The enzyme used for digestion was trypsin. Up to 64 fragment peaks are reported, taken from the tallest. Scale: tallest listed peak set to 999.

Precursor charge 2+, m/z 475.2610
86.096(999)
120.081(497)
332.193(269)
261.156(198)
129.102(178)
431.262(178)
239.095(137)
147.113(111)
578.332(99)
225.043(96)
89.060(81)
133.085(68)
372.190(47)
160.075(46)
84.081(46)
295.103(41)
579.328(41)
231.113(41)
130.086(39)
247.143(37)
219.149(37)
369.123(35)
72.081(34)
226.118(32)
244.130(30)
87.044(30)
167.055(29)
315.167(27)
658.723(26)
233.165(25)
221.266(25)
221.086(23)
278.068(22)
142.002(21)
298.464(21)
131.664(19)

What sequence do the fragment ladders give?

Precursor m/z 475.2610, charge 2+, neutral mass 948.507 Da.

y series | from C-terminus | start H2O + H+ (19.018):
y1 147.113: +128.095 = K
y2 261.156: +114.043 = N
y3 332.193: +71.037 = A
y4 431.262: +99.069 = V
y5 578.332: +147.070 = F
Mass difference, last y ion to MH+: 371.18 = a gap, not read here

Together the steps give [371.18]FVANK, with each open stretch written as its mass.

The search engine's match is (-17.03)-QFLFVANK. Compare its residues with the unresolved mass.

(-17.03)-QFL weighs 371.185, for the gap of 371.18.
Peptide mass: 948.507 Da (calculated).

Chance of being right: 99%
Marked peaks: 147.11 y1 +K, 261.16 y2 +N, 332.19 y3 +A, 431.26 y4 +V, 578.33 y5 +F, 372.19 b3 +(-17.03)-QFL, 129.10 y1-H2O, 130.09 y1-NH3, 244.13 y2-NH3, 315.17 y3-NH3, 231.11 a2, 219.15 int. FV-CO, 247.14 int. FV, 72.08 imm V, 84.08 imm K-NH3, 86.10 imm L/I, 120.08 imm F, 579.33 y5 isotope